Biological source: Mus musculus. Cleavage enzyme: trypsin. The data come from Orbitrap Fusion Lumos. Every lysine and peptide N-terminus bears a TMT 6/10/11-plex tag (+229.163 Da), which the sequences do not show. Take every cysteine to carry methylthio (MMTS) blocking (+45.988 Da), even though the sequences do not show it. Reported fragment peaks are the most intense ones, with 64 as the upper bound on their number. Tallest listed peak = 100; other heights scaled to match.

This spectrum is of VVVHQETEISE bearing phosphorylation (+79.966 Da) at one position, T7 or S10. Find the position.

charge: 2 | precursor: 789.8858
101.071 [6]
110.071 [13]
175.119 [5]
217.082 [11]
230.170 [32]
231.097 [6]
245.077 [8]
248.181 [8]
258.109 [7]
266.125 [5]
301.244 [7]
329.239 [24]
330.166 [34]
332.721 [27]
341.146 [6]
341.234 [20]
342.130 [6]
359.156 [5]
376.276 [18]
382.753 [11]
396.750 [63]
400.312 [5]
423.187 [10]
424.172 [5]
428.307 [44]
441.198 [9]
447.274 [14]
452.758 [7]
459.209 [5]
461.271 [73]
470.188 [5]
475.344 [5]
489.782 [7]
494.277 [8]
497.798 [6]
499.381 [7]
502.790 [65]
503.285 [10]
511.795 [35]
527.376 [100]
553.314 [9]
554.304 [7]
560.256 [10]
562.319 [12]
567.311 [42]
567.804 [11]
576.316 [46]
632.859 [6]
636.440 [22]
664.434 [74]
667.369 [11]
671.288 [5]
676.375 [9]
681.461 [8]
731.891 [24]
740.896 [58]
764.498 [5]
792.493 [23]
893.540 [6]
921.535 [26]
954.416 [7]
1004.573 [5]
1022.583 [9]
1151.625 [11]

A fit to b7++ at 511.795, b8++ at 576.316 and b8 at 1151.625 is obtained with S10 and not with T7. S10 is the site: VVVHQETEIS(ph)E.

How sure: firm
Fragment matches: immonium Q = 101.071, immonium H = 110.071, y2-H3PO4 = 217.082, tag ion = 230.170, int. ET = 231.097, int. QE = 258.109, int. HQ = 266.125, a1 = 301.244, b1 = 329.239, y3-H3PO4 = 330.166, int. QET-H2O = 341.146, int. QET = 359.156, b5++ = 396.750, a2 = 400.312, b2 = 428.307, b6-NH3++ = 452.758, y4-H3PO4 = 459.209, b6++ = 461.271, a3 = 499.381, b7-H2O++ = 502.790, b7-NH3++ = 503.285, b7++ = 511.795, b3 = 527.376, y5-H3PO4 = 560.256, b8-H2O++ = 567.311, b8-NH3++ = 567.804, b8++ = 576.316, b9++ = 632.859, a4 = 636.440, b4 = 664.434, b10-H3PO4++ = 667.369, precursor-H3PO4++ = 740.896, a5 = 764.498, b5 = 792.493, a6 = 893.540, b6 = 921.535, y8-H3PO4 = 954.416, b7-H2O = 1004.573, b7 = 1022.583, b8 = 1151.625